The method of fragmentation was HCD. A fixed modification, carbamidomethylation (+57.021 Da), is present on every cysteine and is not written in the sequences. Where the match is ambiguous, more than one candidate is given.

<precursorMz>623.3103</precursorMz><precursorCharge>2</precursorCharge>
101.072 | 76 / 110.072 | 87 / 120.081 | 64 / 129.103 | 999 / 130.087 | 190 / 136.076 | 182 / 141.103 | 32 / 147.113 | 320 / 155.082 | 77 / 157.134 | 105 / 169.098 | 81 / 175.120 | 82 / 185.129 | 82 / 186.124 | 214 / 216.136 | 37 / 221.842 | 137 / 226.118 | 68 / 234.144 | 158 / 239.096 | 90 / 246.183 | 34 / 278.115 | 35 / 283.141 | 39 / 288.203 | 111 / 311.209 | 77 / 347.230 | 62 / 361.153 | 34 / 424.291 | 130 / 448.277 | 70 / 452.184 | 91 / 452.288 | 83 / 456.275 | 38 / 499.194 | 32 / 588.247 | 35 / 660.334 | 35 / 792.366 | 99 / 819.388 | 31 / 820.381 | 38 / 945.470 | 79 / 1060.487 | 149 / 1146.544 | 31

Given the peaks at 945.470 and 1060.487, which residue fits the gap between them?
The spacing comes out at 115.017. That corresponds to aspartate (D), residue mass 115.027.

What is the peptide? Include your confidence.
GKDGYNYTLSK
Match confidence: 0.99
Could also be: -

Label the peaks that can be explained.
m/z 129.103: y1-H2O
m/z 130.087: y1-NH3
m/z 136.076: imm(Y)
m/z 147.113: y1
m/z 169.098: b2-NH3
m/z 186.124: b2
m/z 216.136: y2-H2O
m/z 234.144: y2
m/z 283.141: b3-H2O
m/z 347.230: y3
m/z 448.277: y4
m/z 945.470: y8
m/z 1060.487: y9

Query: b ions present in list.
b2.

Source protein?
Protein S100-A11 (S100A11, P31949), residues 26 to 36.